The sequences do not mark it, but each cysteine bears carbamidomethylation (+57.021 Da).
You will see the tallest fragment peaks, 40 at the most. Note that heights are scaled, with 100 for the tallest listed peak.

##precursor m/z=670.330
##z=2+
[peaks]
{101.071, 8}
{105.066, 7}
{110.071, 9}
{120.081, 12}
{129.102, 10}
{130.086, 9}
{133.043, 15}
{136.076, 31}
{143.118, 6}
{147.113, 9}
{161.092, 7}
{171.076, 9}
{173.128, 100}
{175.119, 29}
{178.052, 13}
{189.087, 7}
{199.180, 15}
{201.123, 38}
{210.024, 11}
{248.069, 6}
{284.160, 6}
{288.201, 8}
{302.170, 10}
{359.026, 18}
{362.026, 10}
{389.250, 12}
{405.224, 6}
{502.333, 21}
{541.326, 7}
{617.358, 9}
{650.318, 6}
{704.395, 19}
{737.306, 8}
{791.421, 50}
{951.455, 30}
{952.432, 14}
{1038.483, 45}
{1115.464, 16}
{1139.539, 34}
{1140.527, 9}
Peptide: SLTSCSSDLTLR, secure, 99%
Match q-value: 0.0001 | Precursor neutral mass: 1338.645 Da
Explained peaks: 175.119 is y1, 288.201 is y2, 389.250 is y3, 502.333 is y4, 617.358 is y5, 704.395 is y6, 791.421 is y7, 951.455 is y8, 1038.483 is y9, 1139.539 is y10, 201.123 is b2, 302.170 is b3, 284.160 is b3-H2O, 173.128 is a2, 161.092 is int. TS-CO, 171.076 is int. TS-H2O, 189.087 is int. TS, 248.069 is int. SC, 133.043 is immonium C(cam)

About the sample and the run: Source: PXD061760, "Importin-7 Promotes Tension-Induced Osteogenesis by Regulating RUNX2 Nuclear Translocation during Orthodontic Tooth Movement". This one is from Rattus norvegicus. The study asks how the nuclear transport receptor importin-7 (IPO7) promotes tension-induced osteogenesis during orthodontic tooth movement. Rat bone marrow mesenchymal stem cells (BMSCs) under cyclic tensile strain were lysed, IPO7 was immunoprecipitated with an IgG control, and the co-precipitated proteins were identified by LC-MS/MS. Sample details: material: bone marrow mesenchymal stem cells (lysate); pull-down: IgG control; extract: immunoprecipitate. Proteolysis was carried out with trypsin. The experiment used Q Exactive as its mass spectrometer. Fragment peaks have been charge-reduced to 1+ wherever their charge could be determined.